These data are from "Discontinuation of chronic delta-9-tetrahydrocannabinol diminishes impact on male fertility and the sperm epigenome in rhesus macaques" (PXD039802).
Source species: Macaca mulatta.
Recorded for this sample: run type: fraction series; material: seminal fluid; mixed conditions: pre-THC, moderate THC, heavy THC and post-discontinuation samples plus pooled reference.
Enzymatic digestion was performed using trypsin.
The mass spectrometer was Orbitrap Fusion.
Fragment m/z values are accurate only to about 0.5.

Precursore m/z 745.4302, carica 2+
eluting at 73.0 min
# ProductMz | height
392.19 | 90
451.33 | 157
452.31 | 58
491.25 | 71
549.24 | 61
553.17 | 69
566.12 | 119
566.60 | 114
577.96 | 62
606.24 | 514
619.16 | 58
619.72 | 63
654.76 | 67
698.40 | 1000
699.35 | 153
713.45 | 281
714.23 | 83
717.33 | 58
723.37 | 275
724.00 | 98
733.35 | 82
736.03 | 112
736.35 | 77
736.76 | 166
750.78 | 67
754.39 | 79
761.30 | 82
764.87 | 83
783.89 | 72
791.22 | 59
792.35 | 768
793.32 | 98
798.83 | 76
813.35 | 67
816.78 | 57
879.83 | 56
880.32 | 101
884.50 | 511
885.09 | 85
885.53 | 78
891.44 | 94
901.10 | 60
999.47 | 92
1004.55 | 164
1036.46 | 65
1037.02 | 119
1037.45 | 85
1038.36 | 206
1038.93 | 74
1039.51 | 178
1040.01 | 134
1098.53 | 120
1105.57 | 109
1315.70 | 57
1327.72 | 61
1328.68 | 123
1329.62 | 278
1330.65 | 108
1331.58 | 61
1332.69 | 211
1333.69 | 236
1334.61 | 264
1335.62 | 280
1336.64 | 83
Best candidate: [TMTpro]-SVDADVLTPIR
Conf.: 0.99
Elemental formula: C59[13C]7H113N15[15N]2O21
Calculated mass: 1488.8472 Da
Mass error: -0.9 ppm
Share of listed intensity explained: 42%
Observed mass: 1488.846 Da
Residues the ladder does not order: P9-I10
Peak annotations: 392.19: b1; 491.25: b2; 606.24: b3; 698.40: y6; 699.35: y6 13C; 736.35: precursor-H2O^2+; 792.35: b5; 793.32: b5 13C; 813.35: y7; 884.50: y8; 891.44: b6; 999.47: y9; 1004.55: b7; 1098.53: y10; 1105.57: b8; 1315.70: b10